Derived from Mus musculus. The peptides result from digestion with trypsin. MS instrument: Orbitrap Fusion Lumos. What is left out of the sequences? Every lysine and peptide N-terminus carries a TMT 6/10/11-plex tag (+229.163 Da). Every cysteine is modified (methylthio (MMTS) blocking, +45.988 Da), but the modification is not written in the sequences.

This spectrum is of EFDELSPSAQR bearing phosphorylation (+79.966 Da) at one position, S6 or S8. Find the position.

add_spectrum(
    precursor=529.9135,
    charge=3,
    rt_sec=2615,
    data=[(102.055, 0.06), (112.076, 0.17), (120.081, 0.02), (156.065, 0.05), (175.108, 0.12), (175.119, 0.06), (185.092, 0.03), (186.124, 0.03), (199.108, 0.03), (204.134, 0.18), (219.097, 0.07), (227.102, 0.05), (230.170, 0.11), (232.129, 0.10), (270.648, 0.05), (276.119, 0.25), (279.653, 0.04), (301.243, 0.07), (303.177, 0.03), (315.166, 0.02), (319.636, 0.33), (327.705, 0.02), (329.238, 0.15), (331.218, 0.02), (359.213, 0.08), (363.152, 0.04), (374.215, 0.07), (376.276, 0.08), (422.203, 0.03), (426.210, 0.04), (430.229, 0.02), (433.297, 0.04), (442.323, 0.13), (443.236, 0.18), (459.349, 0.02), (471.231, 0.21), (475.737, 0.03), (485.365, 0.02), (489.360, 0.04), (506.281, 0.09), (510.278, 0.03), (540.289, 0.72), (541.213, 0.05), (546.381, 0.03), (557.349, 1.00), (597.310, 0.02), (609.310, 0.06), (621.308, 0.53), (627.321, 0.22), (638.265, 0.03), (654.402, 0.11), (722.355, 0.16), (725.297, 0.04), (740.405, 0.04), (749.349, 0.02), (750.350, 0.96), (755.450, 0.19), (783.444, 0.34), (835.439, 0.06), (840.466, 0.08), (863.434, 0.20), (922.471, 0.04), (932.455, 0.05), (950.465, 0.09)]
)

With the modification on S8 there is a fit to y5(2+) at 319.636, y4 at 541.213 and b6 at 950.465; with it on S6 there is not. The modification sits at S8, so the peptide is EFDELSPS(ph)AQR.

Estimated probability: 99%
What each peak is: 102.06 = imm(E); 120.08 = imm(F); 175.12 = y1; 185.09 = internal SP; 230.17 = tag ion; 270.65 = y5-98(2+); 303.18 = y2; 319.64 = y5(2+); 331.22 = a1; 359.21 = b1; 363.15 = y6(2+); 374.22 = y3; 443.24 = y4-98; 506.28 = b2; 540.29 = y5-98; 541.21 = y4; 621.31 = b3; 627.32 = y6-98; 638.27 = y5; 722.36 = a4; 725.30 = y6; 740.41 = y7-98; 750.35 = b4; 835.44 = a5; 863.43 = b5; 922.47 = a6; 932.46 = b6-18; 950.47 = b6